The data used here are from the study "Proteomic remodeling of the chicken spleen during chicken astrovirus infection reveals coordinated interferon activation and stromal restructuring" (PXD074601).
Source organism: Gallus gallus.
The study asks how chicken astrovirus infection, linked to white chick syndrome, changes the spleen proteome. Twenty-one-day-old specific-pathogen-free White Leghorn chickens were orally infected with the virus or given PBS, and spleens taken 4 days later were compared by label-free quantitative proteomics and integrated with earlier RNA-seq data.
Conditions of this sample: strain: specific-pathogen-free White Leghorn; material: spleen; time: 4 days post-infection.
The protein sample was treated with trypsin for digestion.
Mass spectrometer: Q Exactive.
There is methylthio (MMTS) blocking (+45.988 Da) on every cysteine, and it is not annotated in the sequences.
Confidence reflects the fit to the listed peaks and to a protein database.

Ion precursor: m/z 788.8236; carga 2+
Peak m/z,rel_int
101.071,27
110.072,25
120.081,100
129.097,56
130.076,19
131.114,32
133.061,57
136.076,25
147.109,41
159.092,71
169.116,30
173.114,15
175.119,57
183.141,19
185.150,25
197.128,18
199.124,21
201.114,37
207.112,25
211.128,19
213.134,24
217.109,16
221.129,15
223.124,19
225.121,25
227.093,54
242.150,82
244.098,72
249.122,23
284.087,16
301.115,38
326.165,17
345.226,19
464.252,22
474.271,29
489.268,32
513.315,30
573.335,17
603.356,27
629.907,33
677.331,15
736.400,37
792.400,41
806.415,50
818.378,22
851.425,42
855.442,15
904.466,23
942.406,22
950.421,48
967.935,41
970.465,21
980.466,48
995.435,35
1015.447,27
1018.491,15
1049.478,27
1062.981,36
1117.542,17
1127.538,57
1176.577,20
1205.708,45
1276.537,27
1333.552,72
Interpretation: DQGCFEDYVEGLR - 0.99
Chemical formula: C66H97N17O24S2
Theoretical neutral mass: 1575.6334 Da
Error: -0.5 ppm
Explained intensity: 29%
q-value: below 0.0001
Source protein: Myosin light polypeptide 6 (MYL6, P02607)
Position in protein: 82-94
Species: Gallus gallus
Precursor neutral mass: 1575.633 Da
Order taken from the database: D1-Q2, G11-L12
Matched peaks: 101.071 = Q immonium; 120.081 = F immonium; 136.076 = Y immonium; 175.119 = y1; 284.087 = b3-NH3; 301.115 = b3; 345.226 = y3; 474.271 = y4; 573.335 = y5; 736.400 = y6; 851.425 = y7; 980.466 = y8; 1127.538 = y9; 1276.537 = y10; 1333.552 = y11